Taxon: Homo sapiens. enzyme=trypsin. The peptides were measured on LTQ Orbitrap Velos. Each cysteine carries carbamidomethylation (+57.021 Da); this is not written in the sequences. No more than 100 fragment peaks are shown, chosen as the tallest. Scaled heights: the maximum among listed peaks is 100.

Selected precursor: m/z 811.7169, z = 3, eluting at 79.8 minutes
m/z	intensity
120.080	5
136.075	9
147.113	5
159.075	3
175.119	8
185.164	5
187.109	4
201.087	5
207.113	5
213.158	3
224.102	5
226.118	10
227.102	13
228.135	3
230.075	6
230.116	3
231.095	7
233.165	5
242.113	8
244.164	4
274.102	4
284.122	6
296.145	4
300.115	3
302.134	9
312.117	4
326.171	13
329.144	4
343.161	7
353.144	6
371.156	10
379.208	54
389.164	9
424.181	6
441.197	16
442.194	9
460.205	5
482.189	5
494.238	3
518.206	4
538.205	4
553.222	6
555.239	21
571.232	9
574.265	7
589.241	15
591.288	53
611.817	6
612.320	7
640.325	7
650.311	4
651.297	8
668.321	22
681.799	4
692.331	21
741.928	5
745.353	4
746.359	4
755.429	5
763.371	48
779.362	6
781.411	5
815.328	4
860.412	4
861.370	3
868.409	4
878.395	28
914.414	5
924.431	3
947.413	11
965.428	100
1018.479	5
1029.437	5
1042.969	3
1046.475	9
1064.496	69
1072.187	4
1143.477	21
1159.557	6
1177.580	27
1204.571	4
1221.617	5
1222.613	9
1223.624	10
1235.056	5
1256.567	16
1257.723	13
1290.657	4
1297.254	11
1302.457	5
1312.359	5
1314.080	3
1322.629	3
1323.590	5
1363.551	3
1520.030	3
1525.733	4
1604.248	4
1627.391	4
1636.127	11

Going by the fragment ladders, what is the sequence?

Since the precursor at m/z 811.7169 has charge 3+, its neutral mass is 2432.129 Da.

From the C-terminus, the y series, with water plus one proton (19.018) as its origin:
y1 175.119: +156.101 = R
y3 379.208: +204.089 = possibly F + G (order not shown)
y4 494.238: +115.030 = D
y5 591.288: +97.050 = P
y6 692.331: +101.043 = T
y7 763.371: +71.040 = A
y8 878.395: +115.024 = D
y9 965.428: +87.033 = S
y10 1064.496: +99.068 = V
y11 1177.580: +113.084 = L/I
y12 1290.657: +113.077 = L/I
What remains between the final y ion and the whole peptide (MH+)? 1142.48 = a gap of unknown composition

Reading the b ions from the N-terminus, with a proton (1.007) as the start:
b2 159.075: +158.068 = possibly A + S, or G + T (order not shown)
b4 389.164: +230.089 = possibly E + T, or M + V (order not shown)
b5 460.205: +71.041 = A
b6 589.241: +129.036 = E
b8 815.328: +226.087 = possibly E + P (order not shown)
b9 914.414: +99.086 = V
b10 1029.437: +115.023 = D
b11 1143.477: +114.040 = N
b12 1256.567: +113.090 = L/I

Result: [158.068 Da][230.089 Da]AE[226.087 Da]VDNLLVSDATPD[204.089 Da]R, incomplete where a mass is shown. Read L as L or I.

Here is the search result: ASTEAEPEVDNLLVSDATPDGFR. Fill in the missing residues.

AS accounts for the 158.068 gap (calc. 158.069).
TE accounts for the 230.089 gap (calc. 230.090).
PE accounts for the 226.087 gap (calc. 226.095).
GF accounts for the 204.089 gap (calc. 204.090).
Peptide mass: 2432.134 Da (calculated).

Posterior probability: 0.99
Peak labels:
  965.43 y9
  1064.50 y10
  379.21 y3
  591.29 y5
  763.37 y7
  878.40 y8
  1177.58 y11
  668.32 internal-PEVDNL
  1143.48 b11
  555.24 internal-PEVDN
  692.33 y6
  441.20 internal-PEVD
  1256.57 b12
  589.24 b6
  326.17 internal-PEV
  227.10 internal-EP
  947.41 y9-H2O
  371.16 b4-H2O
  571.23 b6-H2O
  1046.48 y10-H2O
  442.19 b5-H2O
  302.13 internal-TEA
  389.16 b4
  175.12 y1
  242.11 b3-H2O
  574.27 y5-NH3
  231.10 internal-TE
  343.16 internal-DNL
  284.12 internal-TEA-H2O
  1159.56 y11-H2O
  230.08 internal-DN
  201.09 internal-EA
  1029.44 b10
  914.41 b9
  120.08 imm(F)
  460.21 b5
  185.16 internal-LV-CO
  746.36 y7-NH3
  1290.66 y12
  296.15 y5 2+
  329.14 internal-VDN
  745.35 y7-H2O
  815.33 b8
  187.11 internal-VS
  274.10 internal-SDA
  228.14 internal-NL
  861.37 y8-NH3
  159.08 b2
  213.16 internal-LV
  494.24 y4